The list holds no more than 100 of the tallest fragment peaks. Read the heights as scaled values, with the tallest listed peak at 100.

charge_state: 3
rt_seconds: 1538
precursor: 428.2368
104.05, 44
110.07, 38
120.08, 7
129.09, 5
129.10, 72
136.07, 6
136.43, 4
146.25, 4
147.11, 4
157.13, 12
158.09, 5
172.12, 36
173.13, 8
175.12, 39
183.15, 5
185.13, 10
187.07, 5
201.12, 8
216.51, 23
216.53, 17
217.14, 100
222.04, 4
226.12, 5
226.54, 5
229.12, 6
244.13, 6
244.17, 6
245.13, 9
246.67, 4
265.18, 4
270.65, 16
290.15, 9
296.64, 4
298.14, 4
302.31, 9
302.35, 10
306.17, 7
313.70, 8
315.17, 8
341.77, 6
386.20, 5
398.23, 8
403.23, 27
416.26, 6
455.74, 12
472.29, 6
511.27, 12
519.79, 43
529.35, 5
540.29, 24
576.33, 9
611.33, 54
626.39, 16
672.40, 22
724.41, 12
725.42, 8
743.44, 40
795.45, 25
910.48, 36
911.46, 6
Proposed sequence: MIKDAIAHLDR (near certain, 99%)
Calculated mass: 1281.6863 Da | Precursor mass error: +1.7 ppm | Explained intensity: 61% | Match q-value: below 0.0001 | Precursor neutral mass: 1281.689 Da | Residues whose order the peaks leave open: none
Peak labels: 104.05 immonium M, 110.07 immonium H, 157.13 internal AI-CO, 158.09 y1-NH3, 175.12 y1, 185.13 internal AI, 187.07 internal DA, 201.12 internal LD-CO, 217.14 a2, 229.12 internal LD, 244.13 internal KD, 245.13 b2, 270.65 y4 2+, 290.15 y2, 306.17 y5 2+, 315.17 internal KDA, 398.23 y7 2+, 403.23 y3, 455.74 y8 2+, 511.27 y9-NH3 2+, 519.79 y9 2+, 540.29 y4, 576.33 y10 2+, 611.33 y5, 724.41 y6, 795.45 y7, 910.48 y8

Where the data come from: This one is from Giardia duodenalis assemblage B. Experimental condition: strain: WBC6; material: trophozoites; genotype: wild type (untransfected); medium: modified TYI-S-33. The sample was digested using trypsin. Tandem mass spectra were obtained on Q Exactive HF by means of HCD fragmentation.